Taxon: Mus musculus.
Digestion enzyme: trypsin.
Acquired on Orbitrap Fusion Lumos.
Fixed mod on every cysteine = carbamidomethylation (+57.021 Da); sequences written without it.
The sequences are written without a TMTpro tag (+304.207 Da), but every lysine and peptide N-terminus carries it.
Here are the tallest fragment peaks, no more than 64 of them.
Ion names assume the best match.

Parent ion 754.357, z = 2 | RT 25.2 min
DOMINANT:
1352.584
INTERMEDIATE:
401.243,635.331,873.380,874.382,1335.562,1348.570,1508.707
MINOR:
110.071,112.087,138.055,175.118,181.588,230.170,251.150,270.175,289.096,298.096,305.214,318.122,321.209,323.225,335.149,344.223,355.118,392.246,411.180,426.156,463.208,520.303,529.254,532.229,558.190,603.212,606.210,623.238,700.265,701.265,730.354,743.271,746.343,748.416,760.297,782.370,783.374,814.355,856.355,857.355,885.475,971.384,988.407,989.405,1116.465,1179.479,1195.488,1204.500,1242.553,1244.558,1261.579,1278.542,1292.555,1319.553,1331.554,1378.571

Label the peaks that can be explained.
175.12 is y1+ +R | 335.15 is y2+ +C | 463.21 is y4+ +GA | 623.24 is y5+ +C | 760.30 is y6+ +H | 873.38 is y7+ +L | 988.41 is y8+ +D | 1116.47 is y9+ +Q | 392.25 is b1+ +S | 520.30 is b2+ +Q | 635.33 is b3+ +D | 748.42 is b4+ +L | 885.48 is b5+ +H | 318.12 is y2-NH3+ | 606.21 is y5-NH3+ | 743.27 is y6-NH3+ | 856.36 is y7-NH3+ | 971.38 is y8-NH3+ | 289.10 is CGA internal | 355.12 is HCG internal | 411.18 is LHC internal | 426.16 is HCGA internal | 110.07 is imm. H | 112.09 is imm. R-NH3 | 305.21 is tag ion | 989.41 is y8+ isotope

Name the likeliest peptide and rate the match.
SQDLHCGACR
Confidence in the match: very high

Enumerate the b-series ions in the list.
b1, b2, b3, b4 and b5.

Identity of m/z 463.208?
m/z 463.208 is due to y4+, that is, the last 4 residues (GACR), charge 1+.

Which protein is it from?
Protein canopy homolog 2 (Cnpy2, Q9QXT0), residues 23 to 32.